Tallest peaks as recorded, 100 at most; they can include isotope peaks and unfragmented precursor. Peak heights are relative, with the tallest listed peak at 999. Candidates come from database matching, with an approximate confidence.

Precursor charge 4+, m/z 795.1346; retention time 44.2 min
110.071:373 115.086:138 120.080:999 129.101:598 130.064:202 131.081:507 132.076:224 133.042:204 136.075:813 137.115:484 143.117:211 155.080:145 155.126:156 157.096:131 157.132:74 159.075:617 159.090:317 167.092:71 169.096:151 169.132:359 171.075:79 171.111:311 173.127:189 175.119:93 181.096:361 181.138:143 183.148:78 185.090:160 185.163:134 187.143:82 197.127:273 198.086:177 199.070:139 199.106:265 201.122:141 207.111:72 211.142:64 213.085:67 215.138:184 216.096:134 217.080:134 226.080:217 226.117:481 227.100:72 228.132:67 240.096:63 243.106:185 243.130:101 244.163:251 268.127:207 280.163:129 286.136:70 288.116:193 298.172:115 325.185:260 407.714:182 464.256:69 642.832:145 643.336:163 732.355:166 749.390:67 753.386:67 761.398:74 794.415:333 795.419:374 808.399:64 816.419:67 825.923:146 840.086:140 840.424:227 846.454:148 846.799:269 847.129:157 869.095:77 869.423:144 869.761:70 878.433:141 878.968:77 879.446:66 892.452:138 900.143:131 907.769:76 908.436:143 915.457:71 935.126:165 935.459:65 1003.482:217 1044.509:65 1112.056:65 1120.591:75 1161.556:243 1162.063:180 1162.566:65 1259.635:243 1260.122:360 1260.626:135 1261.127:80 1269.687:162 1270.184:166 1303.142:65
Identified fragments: 120.080 (immonium F), 131.081 (a2), 159.075 (b2), 159.090 (immonium W), 175.119 (y1), 268.127 (int SPT-H2O), 286.136 (int SPT), 288.116 (b3), 732.355 (y6), 840.086 (y22(3+)), 840.424 (y22(3+) 13C), 869.095 (y23(3+)), 869.423 (y23(3+) 13C), 869.761 (y23(3+) 13C2), 915.457 (y15-NH3(2+)), 935.126 (y25(3+)), 935.459 (y25(3+) 13C), 1161.556 (y20(2+)), 1162.063 (y20(2+) 13C), 1162.566 (y20(2+) 13C2), 1259.635 (y22(2+)), 1303.142 (y23(2+))
Candidate: SAESPTSPVTSETGSTFKKFFTQGWAGWR (confidence 90%)
Mods: none
Elemental formula: C144H209N37O45
Calculated monoisotopic mass: 3176.5203 Da
Bonds covered: 8 of 28
Source protein: A-kinase anchor protein 12 (AKAP12, Q02952)
Residues: 280-308
Taxon: Homo sapiens
Precursor neutral mass: 3176.509 Da
Residues the ladder does not order: S1-A2, P5-T6, P8-V9, T10-Q23, G24-W28

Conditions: The sample is from Homo sapiens. Experimental condition: material: primary proximal tubular epithelial cells; method: SILAC spike-in (heavy reference), Q Exactive. The technique used to fragment the peptides was HCD.